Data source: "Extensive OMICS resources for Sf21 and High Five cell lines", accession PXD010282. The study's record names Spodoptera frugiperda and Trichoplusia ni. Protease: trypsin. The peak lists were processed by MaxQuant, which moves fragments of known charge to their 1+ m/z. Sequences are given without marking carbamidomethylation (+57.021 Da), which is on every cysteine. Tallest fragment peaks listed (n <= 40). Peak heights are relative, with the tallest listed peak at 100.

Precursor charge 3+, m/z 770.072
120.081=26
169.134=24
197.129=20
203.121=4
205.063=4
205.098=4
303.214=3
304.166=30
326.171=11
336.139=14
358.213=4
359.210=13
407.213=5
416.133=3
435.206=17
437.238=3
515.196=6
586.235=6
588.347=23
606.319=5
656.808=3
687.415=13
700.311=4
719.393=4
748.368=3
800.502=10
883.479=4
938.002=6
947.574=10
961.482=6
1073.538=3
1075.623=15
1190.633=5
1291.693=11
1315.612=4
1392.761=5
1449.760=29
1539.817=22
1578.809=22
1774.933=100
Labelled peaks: y2+ +RK at 303.214 | y5+ +GVE at 588.347 | y6+ +V at 687.415 | y7+ +L at 800.502 | y8+ +F at 947.574 | y9+ +Q at 1075.623 | y10+ +D at 1190.633 | y11+ +T at 1291.693 | y12+ +T at 1392.761 | y13+ +G at 1449.760 | y14+ +E at 1578.809 | y16+ +PV at 1774.933 | b3+ +VGF at 304.166 | b4+ +M at 435.206 | a4+ at 407.213 | internal VP-CO at 169.134 | internal VP at 197.129 | internal GF at 205.098 | internal PVE at 326.171 | internal GFM at 336.139 | immonium F at 120.081
Possible identities:
- VGFMVPVEGTTDQFLVGVERK | 99%
Monoisotopic mass: 2307.1933 Da; Cleavages seen: 14 of 20; Source protein: Regucalcin (LOC113500261, A0A7E5W7X7); Species: Trichoplusia ni; Measured neutral mass: 2307.194 Da; Residues the ladder does not order: V1-F3, P6-V7, G17-E19, R20-K21